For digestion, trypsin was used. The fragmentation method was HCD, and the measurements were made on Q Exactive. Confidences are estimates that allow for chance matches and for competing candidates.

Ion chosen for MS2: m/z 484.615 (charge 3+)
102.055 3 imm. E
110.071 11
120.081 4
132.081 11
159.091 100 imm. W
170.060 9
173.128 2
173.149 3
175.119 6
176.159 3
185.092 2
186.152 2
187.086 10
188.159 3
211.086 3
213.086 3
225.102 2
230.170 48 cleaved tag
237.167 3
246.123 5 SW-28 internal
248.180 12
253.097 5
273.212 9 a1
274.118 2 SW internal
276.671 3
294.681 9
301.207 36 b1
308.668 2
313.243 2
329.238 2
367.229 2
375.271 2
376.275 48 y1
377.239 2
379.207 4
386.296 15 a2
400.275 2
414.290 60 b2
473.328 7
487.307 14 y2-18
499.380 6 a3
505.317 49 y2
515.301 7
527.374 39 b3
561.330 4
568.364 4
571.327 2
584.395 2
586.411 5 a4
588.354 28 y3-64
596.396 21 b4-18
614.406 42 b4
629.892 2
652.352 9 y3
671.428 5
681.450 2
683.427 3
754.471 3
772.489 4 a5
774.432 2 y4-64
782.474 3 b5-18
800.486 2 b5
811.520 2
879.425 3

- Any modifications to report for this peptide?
  Yes, the peptide bears a TMT 6/10/11-plex tag on the N-terminus, oxidation on M6 and a TMT 6/10/11-plex tag on K8.

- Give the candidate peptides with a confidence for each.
  (+229.16)-AIISWM(+15.99)EK(+229.16)
Certainty: very high

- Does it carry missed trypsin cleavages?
  Zero missed sites.

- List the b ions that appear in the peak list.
  b1, b2, b3, b4 and b5.